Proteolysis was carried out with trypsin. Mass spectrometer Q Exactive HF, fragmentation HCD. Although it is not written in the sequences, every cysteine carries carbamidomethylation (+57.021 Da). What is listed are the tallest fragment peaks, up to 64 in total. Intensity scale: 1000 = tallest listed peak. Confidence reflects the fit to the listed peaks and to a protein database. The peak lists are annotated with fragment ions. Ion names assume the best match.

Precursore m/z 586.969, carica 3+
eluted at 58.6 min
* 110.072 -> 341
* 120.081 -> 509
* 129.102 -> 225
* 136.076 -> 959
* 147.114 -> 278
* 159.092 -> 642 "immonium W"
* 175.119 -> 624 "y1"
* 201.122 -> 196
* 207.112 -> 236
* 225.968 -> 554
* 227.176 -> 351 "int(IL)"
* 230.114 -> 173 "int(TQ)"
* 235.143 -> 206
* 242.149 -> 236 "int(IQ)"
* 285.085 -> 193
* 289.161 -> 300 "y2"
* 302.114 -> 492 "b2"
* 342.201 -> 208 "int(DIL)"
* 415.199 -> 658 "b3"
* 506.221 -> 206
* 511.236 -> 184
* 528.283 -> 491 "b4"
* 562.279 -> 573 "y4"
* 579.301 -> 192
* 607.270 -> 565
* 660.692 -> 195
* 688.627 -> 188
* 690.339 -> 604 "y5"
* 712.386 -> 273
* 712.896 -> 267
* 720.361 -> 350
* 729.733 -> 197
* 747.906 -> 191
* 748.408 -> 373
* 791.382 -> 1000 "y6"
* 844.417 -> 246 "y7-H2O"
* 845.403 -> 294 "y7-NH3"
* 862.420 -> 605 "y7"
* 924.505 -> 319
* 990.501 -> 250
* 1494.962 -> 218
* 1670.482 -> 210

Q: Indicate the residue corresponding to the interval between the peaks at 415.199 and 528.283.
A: The gap is 113.084, which matches leucine or isoleucine (L/I), residue mass 113.084.

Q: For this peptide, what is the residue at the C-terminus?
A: R = arginine.

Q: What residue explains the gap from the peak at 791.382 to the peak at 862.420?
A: The interval measures 71.038 and matches alanine (A), residue mass 71.037.

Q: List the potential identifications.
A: {"WDILIQQATQCLNR": "99%"}

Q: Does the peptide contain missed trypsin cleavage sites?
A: Missed sites: 0.

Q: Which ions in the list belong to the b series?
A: b2, b3 and b4.

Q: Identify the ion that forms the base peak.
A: Ion: y6. m/z: 791.382. Corresponds to the last 6 residues (TQCLNR), charge 1+.

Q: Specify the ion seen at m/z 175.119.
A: The m/z 175.119 peak is y1, meaning the last residue (R), charge 1+.